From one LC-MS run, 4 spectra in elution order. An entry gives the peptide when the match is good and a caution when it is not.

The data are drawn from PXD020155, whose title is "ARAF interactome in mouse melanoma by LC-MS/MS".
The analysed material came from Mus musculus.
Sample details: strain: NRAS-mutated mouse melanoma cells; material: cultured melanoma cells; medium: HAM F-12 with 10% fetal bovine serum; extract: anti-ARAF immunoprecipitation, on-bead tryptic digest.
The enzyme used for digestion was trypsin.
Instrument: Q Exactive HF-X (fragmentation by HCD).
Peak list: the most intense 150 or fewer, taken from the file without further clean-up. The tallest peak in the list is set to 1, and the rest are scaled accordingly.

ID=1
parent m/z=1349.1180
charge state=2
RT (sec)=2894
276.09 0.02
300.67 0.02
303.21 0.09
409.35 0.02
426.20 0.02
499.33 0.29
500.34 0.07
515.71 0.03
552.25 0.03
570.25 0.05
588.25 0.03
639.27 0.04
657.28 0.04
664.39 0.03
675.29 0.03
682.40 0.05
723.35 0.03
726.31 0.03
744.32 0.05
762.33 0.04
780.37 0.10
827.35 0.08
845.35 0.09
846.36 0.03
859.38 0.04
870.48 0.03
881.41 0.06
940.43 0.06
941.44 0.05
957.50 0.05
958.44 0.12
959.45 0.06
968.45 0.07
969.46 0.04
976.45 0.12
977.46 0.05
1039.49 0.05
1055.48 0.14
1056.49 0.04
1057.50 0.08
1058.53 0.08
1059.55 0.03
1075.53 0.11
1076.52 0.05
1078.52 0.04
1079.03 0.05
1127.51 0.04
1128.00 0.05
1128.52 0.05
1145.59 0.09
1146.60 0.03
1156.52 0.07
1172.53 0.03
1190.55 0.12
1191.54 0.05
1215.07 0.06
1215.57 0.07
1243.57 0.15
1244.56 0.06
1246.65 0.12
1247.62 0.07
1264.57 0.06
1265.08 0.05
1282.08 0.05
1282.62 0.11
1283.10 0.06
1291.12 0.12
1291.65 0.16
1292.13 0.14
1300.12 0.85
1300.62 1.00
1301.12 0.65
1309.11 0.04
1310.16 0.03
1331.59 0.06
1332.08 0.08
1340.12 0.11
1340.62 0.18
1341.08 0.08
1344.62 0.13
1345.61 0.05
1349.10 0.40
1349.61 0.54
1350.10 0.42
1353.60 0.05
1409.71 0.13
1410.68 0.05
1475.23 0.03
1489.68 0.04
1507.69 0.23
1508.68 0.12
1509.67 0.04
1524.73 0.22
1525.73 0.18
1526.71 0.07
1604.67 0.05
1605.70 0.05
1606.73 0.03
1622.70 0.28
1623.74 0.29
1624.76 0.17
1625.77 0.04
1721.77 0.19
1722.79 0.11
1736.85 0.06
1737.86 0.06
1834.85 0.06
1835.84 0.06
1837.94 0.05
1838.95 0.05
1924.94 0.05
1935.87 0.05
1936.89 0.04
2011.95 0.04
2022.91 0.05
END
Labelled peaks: y2 +RK (303.21); y4 +PV (499.33); y6 +GS[+79.9663] (723.35); y7 +G (780.37); y8 +T (881.41); y9 +S (968.45); y10 +S (1055.48); y11 +T (1156.52); y12 +S (1243.57); y13 +T (1344.62); y14 +Y (1507.69); y15 +D (1622.70); y16 +V (1721.77); y17 +L (1834.85); y18 +T (1935.87); y19 +S (2022.91); y22++ +GSS (1127.51); b7 (588.25); b8 +S (675.29); b9 +S (762.33); b11 +TL (976.45); b12 +V (1075.53); b13 +D (1190.55); b14 +Y (1353.60); y7-H3PO4 (682.40); y9-H3PO4 (870.48); y10-H3PO4 (957.50); y12-H3PO4 (1145.59); y13-H3PO4 (1246.65); y14-H3PO4 (1409.71); y14-H2O (1489.68); y15-H3PO4 (1524.73); y15-H2O (1604.67); y15-NH3 (1605.70); y17-H3PO4 (1736.85); y18-H3PO4 (1837.94); y19-H3PO4 (1924.94); y20-H3PO4 (2011.95); y22-H3PO4++ (1078.52); y25-H3PO4++ (1215.07); b5-H2O (426.20); b7-H2O (570.25); b8-H2O (657.28); b9-H2O (744.32); b10-H2O (845.35); b11-H2O (958.44); b12-H2O (1057.50); b13-H2O (1172.53); parent-H3PO4++ (1300.12); parent-H2O++ (1340.12); parent++ (1349.10); y4 iso1 (500.34); b10-H2O iso1 (846.36); b11-H2O iso1 (959.45); b11 iso1 (977.46); y10 iso1 (1056.49); y22-H3PO4++ iso1 (1079.03); y22++ iso1 (1128.00); y22++ iso2 (1128.52); y12-H3PO4 iso1 (1146.60); y25-H3PO4++ iso1 (1215.57); y12 iso1 (1244.56); parent-H3PO4++ iso1 (1300.62); parent-H3PO4++ iso2 (1301.12); parent-H2O++ iso1 (1340.62); parent++ iso1 (1349.61); parent++ iso2 (1350.10); y15-H3PO4 iso1 (1525.73); y17-H3PO4 iso1 (1737.86); y17 iso1 (1835.84); y18-H3PO4 iso1 (1838.95)
Best candidate: VAGSEGSSSTLVDYTSTSSTGGS[+79.9663]PVRK (very high, 98%)
Bonds covered: 18 of 26 | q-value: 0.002

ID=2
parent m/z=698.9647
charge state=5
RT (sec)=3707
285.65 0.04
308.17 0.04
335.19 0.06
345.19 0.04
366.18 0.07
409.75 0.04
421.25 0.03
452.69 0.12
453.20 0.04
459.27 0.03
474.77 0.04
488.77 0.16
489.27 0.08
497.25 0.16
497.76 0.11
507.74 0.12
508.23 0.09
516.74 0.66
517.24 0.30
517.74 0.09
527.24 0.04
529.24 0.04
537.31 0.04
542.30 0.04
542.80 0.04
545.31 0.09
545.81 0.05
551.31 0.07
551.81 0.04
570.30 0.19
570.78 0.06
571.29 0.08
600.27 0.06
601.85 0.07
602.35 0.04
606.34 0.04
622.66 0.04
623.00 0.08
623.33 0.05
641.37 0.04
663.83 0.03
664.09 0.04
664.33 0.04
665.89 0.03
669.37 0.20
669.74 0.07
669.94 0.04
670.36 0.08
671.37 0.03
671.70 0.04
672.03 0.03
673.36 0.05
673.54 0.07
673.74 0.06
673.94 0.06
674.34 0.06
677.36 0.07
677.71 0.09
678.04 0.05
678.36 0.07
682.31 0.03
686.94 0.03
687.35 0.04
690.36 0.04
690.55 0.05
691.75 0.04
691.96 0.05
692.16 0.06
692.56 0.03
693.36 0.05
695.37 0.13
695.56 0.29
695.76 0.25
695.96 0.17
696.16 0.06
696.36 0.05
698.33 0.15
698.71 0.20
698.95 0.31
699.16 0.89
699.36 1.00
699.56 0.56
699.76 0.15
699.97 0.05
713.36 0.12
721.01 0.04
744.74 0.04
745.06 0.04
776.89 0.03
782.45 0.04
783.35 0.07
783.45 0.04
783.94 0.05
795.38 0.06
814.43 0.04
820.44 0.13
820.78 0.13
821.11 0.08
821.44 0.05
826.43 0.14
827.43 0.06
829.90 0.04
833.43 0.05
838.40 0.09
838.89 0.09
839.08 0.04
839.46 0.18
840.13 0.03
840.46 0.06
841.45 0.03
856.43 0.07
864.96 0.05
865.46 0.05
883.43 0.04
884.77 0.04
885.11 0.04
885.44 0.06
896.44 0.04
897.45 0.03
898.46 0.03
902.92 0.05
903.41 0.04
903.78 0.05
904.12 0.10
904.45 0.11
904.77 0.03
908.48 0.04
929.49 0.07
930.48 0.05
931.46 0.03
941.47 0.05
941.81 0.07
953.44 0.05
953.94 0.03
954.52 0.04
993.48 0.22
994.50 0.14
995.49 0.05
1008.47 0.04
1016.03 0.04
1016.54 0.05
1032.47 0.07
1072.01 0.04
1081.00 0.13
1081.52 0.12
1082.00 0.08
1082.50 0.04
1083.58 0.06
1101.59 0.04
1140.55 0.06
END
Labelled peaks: y9 (1032.47); y9++ (516.74); y16++ (838.40); y17++ +E (902.92); y18++ +T (953.44); y21++ +PGT (1081.00); y21+++ (721.01); y24+++ +ILK (839.08); y25+++ +H (884.77); y26+++ +G (903.78); y27+++ +L (941.47); b3 +RTS (345.19); b5 +PQ (570.30); b5++ (285.65); b6 +V (669.37); b6++ (335.19); b7 +L (782.45); b8 +G (839.46); b9++ +H (488.77); b10++ +I (545.31); b11++ +L (601.85); b12++ +K (665.89); b20++ (1016.03); b24+++ (820.44); y9-H2O++ (507.74); y9-NH3++ (508.23); y16-NH3++ (829.90); y21-H2O++ (1072.01); a5 (542.30); a6 (641.37); parent-H2O^5 (695.37); parent-NH3^5 (695.56); internal LGH (308.17); internal LGHI (421.25); b9++ iso1 (489.27); y9++ iso1 (517.24); y9++ iso2 (517.74); b10++ iso1 (545.81); b11++ iso1 (602.35); parent-NH3^5 iso1 (695.76); parent-NH3^5 iso2 (695.96); parent-NH3^5 iso3 (696.16); b7 iso1 (783.45); b24+++ iso1 (820.78); y16++ iso1 (838.89); b8 iso1 (840.46); y25+++ iso1 (885.11); y25+++ iso2 (885.44); y26+++ iso1 (904.12); y26+++ iso2 (904.45); y27+++ iso1 (941.81); y18++ iso1 (953.94); b20++ iso1 (1016.54)
Best candidate: RTSPQVLGHILKPGTTESGALSLDPSHIGDLQK + a calcium ion in place of two protons (+37.947 Da) (site open) (low, 40%)

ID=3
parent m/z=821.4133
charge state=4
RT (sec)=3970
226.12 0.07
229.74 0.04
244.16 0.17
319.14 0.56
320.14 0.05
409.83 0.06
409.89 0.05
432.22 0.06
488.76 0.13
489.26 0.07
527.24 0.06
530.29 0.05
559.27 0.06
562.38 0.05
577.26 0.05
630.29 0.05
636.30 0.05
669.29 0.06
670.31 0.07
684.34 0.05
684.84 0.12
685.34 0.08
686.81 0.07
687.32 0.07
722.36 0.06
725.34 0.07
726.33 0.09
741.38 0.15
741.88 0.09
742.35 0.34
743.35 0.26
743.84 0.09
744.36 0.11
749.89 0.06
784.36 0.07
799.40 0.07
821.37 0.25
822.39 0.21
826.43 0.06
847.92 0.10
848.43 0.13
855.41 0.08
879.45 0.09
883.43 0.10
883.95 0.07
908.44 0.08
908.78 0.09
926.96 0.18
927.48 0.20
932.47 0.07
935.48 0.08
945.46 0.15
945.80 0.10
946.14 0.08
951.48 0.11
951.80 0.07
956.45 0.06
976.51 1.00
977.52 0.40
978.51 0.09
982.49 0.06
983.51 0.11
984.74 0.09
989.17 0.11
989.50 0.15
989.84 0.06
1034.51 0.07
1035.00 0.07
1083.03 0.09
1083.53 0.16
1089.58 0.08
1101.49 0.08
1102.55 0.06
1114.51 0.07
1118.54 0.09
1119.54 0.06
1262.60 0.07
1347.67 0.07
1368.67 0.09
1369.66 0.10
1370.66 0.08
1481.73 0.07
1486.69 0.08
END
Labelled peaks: no ion series assigned
Best candidate: unassigned

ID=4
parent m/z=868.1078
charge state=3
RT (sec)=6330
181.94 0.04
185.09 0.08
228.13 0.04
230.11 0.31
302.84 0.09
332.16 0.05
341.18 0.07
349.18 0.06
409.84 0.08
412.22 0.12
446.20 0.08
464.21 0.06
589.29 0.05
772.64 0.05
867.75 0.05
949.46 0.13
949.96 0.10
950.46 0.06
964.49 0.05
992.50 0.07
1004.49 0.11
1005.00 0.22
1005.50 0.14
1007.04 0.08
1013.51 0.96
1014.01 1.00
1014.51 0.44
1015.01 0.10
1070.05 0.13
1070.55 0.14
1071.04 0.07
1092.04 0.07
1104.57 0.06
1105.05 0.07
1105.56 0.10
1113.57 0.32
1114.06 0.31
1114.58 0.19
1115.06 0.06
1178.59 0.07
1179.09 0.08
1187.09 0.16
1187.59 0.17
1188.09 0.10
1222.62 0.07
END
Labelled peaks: y5 (589.29); y17++ (1013.51); y18++ +I (1070.05); y19++ +S (1113.57); y20++ +F (1187.09); y21++ +A (1222.62); b3 +TGA (230.11); b5 +FS (464.21); y17-H2O++ (1004.49); y17-NH3++ (1005.00); y19-H2O++ (1104.57); y19-NH3++ (1105.05); y20-NH3++ (1178.59); b5-H2O (446.20); y17-NH3++ iso1 (1005.50); y17++ iso1 (1014.01); y17++ iso2 (1014.51); y18++ iso1 (1070.55); y19-NH3++ iso1 (1105.56); y20-NH3++ iso1 (1179.09); y20++ iso1 (1187.59); y20++ iso2 (1188.09)
Best candidate: TGAFSIPVIQIVYETLKDQQEGK plus a calcium ion in place of two protons (+37.947 Da), site not determined (low, 40%)